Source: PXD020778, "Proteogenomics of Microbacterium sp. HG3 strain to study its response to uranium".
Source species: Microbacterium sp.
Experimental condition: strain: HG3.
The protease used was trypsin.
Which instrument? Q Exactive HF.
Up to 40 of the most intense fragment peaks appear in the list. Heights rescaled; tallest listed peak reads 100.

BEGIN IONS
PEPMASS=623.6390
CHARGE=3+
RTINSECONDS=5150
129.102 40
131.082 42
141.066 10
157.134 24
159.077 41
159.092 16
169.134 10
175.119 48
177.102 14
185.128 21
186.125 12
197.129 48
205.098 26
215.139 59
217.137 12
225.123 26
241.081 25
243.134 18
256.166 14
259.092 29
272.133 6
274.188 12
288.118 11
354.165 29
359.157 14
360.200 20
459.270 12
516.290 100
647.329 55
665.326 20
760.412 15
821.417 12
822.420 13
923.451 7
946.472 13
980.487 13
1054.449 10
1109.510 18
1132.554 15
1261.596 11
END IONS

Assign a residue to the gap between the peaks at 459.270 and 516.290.
Observed difference: 57.020. Matching residue: glycine (G). Residue mass: 57.021.

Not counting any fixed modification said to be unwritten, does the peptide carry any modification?
No.

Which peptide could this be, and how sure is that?
FGFAGKEWGELMGVANR
Match probability: 90%

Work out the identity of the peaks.
imm(W) at 159.09; y1 at 175.12; a2 at 177.10; b2 at 205.10; y2-NH3 at 272.13; y3 at 360.20; y4 at 459.27; y5 at 516.29; y6 at 647.33; y7 at 760.41; b8 at 923.45; y9 at 946.47; b10 at 1109.51; y10 at 1132.55; y11 at 1261.60

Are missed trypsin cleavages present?
1: after K6.